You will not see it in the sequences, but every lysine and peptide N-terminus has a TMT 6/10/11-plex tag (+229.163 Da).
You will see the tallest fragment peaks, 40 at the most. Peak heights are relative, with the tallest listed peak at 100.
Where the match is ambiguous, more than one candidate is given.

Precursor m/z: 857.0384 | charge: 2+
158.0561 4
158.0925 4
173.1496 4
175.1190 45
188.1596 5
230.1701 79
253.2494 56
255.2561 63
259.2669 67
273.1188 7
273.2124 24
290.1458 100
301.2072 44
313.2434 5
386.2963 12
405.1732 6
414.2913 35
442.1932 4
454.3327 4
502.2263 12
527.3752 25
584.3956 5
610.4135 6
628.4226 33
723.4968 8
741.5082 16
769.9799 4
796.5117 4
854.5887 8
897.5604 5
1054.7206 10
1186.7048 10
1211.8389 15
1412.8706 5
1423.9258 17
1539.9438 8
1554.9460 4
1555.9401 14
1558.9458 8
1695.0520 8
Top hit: unidentified
Neutral mass: 1712.062 Da

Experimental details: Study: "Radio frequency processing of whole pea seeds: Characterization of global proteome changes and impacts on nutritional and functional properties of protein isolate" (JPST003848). This one is from Lathyrus oleraceus subsp. oleraceus. Sample conditions: material: seed protein isolate. Enzyme: trypsin. Which instrument? Q Exactive.